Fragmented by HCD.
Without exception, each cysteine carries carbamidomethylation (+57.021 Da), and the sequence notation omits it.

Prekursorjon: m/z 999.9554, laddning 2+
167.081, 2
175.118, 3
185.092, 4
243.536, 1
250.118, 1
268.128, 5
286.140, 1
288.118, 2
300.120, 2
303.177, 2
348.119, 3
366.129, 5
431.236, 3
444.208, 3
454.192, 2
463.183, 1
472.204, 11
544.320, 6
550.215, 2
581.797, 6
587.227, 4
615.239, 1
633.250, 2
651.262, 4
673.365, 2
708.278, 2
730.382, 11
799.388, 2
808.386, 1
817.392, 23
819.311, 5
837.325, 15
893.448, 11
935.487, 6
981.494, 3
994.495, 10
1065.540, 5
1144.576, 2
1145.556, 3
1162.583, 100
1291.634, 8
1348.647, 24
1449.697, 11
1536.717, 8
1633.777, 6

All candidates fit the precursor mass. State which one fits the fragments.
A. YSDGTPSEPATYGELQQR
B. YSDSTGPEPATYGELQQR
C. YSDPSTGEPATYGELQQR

YSDPSTGEPATYGELQQR, listed as C. b and y ions matched in the spectrum: 17 for A, 17 for B and 23 for C.

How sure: confident
Fragment ions:
int PS-H2O	167.081
y1	175.118
int PS	185.092
int PST-H2O	268.128
int PST	286.140
int TGE	288.118
int SDP	300.120
y2	303.177
b3-H2O	348.119
b3	366.129
y3	431.236
b4	463.183
int PSTGE	472.204
y4	544.320
b5	550.215
y10^2	581.797
b6-H2O	633.250
b6	651.262
y5	673.365
b7	708.278
y6	730.382
y15-H2O^2	808.386
y15^2	817.392
b8-H2O	819.311
b8	837.325
y7	893.448
y8	994.495
y9	1065.540
y10-H2O	1144.576
y10-NH3	1145.556
y10	1162.583
y11	1291.634
y12	1348.647
y13	1449.697
y14	1536.717
y15	1633.777